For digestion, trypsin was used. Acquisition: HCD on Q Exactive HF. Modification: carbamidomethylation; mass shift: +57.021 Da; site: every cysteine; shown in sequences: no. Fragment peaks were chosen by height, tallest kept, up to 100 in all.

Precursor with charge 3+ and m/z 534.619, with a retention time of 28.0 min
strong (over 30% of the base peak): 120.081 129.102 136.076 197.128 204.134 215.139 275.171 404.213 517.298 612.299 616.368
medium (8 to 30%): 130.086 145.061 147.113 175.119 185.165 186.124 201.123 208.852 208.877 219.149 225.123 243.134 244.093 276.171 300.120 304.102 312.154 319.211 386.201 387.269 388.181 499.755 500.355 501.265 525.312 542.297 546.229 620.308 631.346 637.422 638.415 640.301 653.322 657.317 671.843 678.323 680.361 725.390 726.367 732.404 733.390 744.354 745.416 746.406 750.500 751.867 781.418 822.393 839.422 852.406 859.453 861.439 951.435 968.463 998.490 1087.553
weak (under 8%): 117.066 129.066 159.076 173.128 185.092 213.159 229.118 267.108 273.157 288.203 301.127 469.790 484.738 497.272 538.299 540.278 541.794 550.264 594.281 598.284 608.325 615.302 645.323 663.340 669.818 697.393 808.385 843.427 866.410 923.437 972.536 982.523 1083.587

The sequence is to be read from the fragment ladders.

The precursor, m/z 534.619 with charge state 3+, has neutral mass 1600.835 Da.

With water plus a proton (19.018) as the starting point, the y ladder from the C-terminus reads:
y1 147.113: +128.095 = K
y2 204.134: +57.021 = G
y3 275.171: +71.037 = A
y4 404.213: +129.042 = E
y5 517.298: +113.085 = L/I
y6 616.368: +99.070 = V
y7 745.416: +129.048 = E
y8 859.453: +114.037 = N
y9 972.536: +113.083 = L/I
y10 1087.553: +115.017 = D
Beyond the last y ion, up to the whole peptide (MH+): 514.29 = residues not identified by this step

The steps fix {514.29}DLNEVLEAGK, where a mass stands for residues that they leave open. L stands for leucine or isoleucine, which have the same mass.

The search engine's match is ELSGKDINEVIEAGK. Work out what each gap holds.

Gap 514.29 -> ELSGK (514.275)
The peptide's calculated mass is 1600.831 Da.

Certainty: very high, 99%
Peak identities: [(147.113, "y1"), (204.134, "y2"), (275.171, "y3"), (404.213, "y4"), (517.298, "y5"), (616.368, "y6"), (745.416, "y7"), (859.453, "y8"), (972.536, "y9"), (1087.553, "y10"), (680.361, "y13++"), (243.134, "b2"), (129.102, "y1-H2O"), (130.086, "y1-NH3"), (186.124, "y2-H2O"), (386.201, "y4-H2O"), (671.843, "y13-NH3++"), (225.123, "b2-H2O"), (312.154, "b3-H2O"), (497.272, "b5-H2O"), (612.299, "b6-H2O"), (725.390, "b7-H2O"), (726.367, "b7-NH3"), (839.422, "b8-H2O"), (968.463, "b9-H2O"), (484.738, "b9-H2O++"), (215.139, "a2"), (117.066, "int. SG-CO"), (129.066, "int. AG"), (145.061, "int. SG"), (173.128, "int. LS-CO"), (185.165, "int. VI-CO"), (201.123, "int. LS"), (213.159, "int. VI"), (229.118, "int. DI"), (244.093, "int. NE"), (273.157, "int. SGK"), (388.181, "int. SGKD")]
Looks chimeric with: YHSSAAGDEMTSLKDYVTR, charge 4, m/z 533.50; its peaks: y1 175.119, b2 301.127, y4 538.299, b5 546.229, y5 653.322, y6 781.418